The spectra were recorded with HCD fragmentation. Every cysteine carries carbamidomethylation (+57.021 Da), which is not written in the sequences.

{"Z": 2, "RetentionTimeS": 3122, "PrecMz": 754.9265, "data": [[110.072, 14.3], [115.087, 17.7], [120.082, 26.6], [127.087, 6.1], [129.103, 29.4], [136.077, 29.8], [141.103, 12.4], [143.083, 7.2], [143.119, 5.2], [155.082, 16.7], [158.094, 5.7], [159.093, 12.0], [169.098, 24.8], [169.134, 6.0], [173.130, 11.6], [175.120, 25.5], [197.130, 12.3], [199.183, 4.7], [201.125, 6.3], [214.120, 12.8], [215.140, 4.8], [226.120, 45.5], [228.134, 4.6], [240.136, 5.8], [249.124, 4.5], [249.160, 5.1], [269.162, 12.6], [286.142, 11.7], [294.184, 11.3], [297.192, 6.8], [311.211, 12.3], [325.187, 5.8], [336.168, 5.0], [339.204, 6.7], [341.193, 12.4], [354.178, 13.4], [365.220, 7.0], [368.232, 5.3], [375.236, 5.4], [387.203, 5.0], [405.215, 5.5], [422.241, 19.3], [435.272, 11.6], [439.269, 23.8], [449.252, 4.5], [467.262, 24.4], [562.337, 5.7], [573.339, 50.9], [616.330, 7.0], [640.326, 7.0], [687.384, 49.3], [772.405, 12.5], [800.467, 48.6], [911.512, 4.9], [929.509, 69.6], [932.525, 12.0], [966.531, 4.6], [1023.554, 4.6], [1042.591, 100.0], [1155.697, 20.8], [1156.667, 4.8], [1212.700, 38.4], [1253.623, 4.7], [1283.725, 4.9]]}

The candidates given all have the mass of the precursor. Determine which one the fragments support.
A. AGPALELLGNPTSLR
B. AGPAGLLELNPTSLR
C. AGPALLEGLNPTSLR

Choice B, AGPAGLLELNPTSLR.

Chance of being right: 0.99
Interpreted peaks:
- 175.120: y1
- 375.236: y3
- 573.339: y5
- 687.384: y6
- 800.467: y7
- 929.509: y8
- 1042.591: y9
- 1212.700: y11
- 1283.725: y12
- 226.120: b3
- 354.178: b5
- 467.262: b6
- 158.094: y1-NH3
- 336.168: b5-H2O
- 449.252: b6-H2O
- 562.337: b7-H2O
- 439.269: a6
- 127.087: int. GP-CO
- 141.103: int. PA-CO
- 155.082: int. GP
- 169.098: int. PA
- 173.130: int. SL-CO
- 201.125: int. SL
- 228.134: int. LN
- 286.142: int. PTS
- 325.187: int. LNP
- 339.204: int. PAGL